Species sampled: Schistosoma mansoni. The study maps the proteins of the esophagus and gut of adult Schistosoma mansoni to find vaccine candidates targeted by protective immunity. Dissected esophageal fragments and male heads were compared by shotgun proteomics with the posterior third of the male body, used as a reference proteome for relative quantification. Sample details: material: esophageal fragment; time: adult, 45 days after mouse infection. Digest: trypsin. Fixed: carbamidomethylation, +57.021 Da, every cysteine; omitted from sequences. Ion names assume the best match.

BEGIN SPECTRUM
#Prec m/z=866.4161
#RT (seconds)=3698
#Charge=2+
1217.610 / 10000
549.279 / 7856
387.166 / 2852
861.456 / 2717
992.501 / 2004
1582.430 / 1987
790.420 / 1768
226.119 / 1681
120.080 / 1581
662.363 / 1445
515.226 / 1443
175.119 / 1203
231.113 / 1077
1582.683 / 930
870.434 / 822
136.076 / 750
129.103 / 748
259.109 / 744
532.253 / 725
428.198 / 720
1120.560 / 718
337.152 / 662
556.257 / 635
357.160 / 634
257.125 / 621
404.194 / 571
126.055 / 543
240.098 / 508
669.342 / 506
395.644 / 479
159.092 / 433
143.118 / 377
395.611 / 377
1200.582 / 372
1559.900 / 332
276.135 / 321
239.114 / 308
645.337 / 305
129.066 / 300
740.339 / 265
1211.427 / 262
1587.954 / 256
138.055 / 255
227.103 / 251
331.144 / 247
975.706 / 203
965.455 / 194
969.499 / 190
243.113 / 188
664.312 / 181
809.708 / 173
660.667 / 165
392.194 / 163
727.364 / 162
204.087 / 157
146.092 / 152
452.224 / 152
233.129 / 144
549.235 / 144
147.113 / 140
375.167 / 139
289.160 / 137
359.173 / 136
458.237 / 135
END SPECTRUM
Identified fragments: 175.12 y1, 289.16 y2, 452.22 y3, 549.28 y4, 662.36 y5, 790.42 y6, 861.46 y7, 992.50 y8, 1120.56 y9, 1217.61 y10, 259.11 b2, 387.17 b3, 515.23 b4, 740.34 b6, 532.25 y4-NH3, 645.34 y5-NH3, 1200.58 y10-NH3, 231.11 a2, 359.17 a3, 226.12 internal-QP, 257.13 internal-QQ, 276.14 internal-FQ, 331.14 internal-QMA, 357.16 internal-PQM, 375.17 internal-PYN, 404.19 internal-FQQ, 428.20 internal-PQMA, 556.26 internal-PQMAQ, 669.34 internal-PQMAQL, 120.08 imm. F, 136.08 imm. Y
Peptide call: (pyro)-QFQQPQMAQLPYNR - 0.99
Modifications: cyclisation to pyroglutamate on the N-terminus
Elemental formula: C77H114N22O22S
Monoisotopic mass: 1730.8199 Da
Share of listed intensity explained: 78%
Bond coverage: 12 of 13
Measured neutral mass: 1730.818 Da